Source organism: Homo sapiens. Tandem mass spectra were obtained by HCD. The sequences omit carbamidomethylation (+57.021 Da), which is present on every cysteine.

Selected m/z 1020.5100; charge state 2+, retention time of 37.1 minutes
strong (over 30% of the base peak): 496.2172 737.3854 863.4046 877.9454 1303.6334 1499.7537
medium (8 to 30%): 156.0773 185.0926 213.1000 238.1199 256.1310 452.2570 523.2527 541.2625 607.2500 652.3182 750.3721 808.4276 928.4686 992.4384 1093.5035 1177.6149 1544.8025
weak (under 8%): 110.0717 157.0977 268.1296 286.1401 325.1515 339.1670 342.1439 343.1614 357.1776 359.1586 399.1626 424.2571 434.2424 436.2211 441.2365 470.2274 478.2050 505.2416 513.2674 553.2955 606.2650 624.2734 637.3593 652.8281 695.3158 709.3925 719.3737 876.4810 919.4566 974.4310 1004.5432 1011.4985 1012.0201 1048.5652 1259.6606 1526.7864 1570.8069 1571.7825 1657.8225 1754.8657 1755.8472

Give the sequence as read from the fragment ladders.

The neutral mass is 2039.005 Da for the 2+ precursor at m/z 1020.5100.

y fragments, read from the C-terminus, starting with one water and one proton (19.018):
y1 156.0773: +137.0595 = H
y2 213.1000: +57.0227 = G
y3 342.1439: +129.0439 = E
y4 399.1626: +57.0187 = G
y5 496.2172: +97.0546 = P
y6 624.2734: +128.0562 = Q
y7 695.3158: +71.0424 = A
y9 863.4046: +168.0888 = tentatively A + P, order unknown
y10 992.4384: +129.0338 = E
y11 1093.5035: +101.0651 = T
y13 1303.6334: +210.1299 = tentatively L/I + P, order unknown
y15 1499.7537: +196.1203 = tentatively P + V, order unknown
y16 1570.8069: +71.0532 = A
y17 1657.8225: +87.0156 = S
y18 1754.8657: +97.0432 = P
Spacing between the final y ion and MH+: 285.15 = tentatively E + R, or V + W, order unknown

b series, read from the N-terminus, beginning at a proton (1.007):
b2 185.0926: +184.0853 = tentatively P + S, order unknown
b3 286.1401: +101.0475 = T
b5 470.2274: +184.0873 = tentatively P + S, order unknown
b6 541.2625: +71.0351 = A
b8 737.3854: +196.1229 = tentatively P + V, order unknown
b(n) 1048.5652: +311.1798 = a stretch that the mass alone does not identify
b(n) 1177.6149: +129.0497 = E
b(n) 1544.8025: +367.1876 = a stretch that the mass alone does not identify

Putting the steps together: <184.0853>TPSA<196.1229><210.1299>TE<168.0888>AQPGEGH. This is not a full sequence.

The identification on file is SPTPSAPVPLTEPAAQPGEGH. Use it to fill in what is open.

- SP: calculated 184.085, observed 184.0853
- PV: calculated 196.121, observed 196.1229
- PL: calculated 210.137, observed 210.1299
- PA: calculated 168.090, observed 168.0888
Total: 2038.996 Da calculated, 2039.005 Da from the precursor.

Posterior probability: 99%
Annotated peaks: 110.0717 -> immonium H, 156.0773 -> y1, 157.0977 -> a2, 185.0926 -> b2, 213.1000 -> y2, 238.1199 -> int(PSA-H2O), 256.1310 -> int(PSA), 268.1296 -> b3-H2O, 286.1401 -> b3, 342.1439 -> y3, 357.1776 -> int(TPSA), 399.1626 -> y4, 441.2365 -> int(PLTE), 470.2274 -> b5, 478.2050 -> y5-H2O, 496.2172 -> y5, 513.2674 -> a6, 523.2527 -> b6-H2O, 541.2625 -> b6, 606.2650 -> y6-H2O, 607.2500 -> y6-NH3, 624.2734 -> y6, 637.3593 -> int(PVPLTE), 652.3182 -> y13++, 695.3158 -> y7, 709.3925 -> a8, 719.3737 -> b8-H2O, 737.3854 -> b8, 750.3721 -> y15++, 863.4046 -> y9, 877.9454 -> y18++, 919.4566 -> y19-H2O++, 928.4686 -> y19++, 974.4310 -> y10-H2O, 992.4384 -> y10, 1011.4985 -> precursor-H2O++, 1048.5652 -> b11, 1093.5035 -> y11, 1177.6149 -> b12, 1303.6334 -> y13, 1499.7537 -> y15, 1526.7864 -> b16-H2O, 1544.8025 -> b16, 1570.8069 -> y16, 1657.8225 -> y17, 1754.8657 -> y18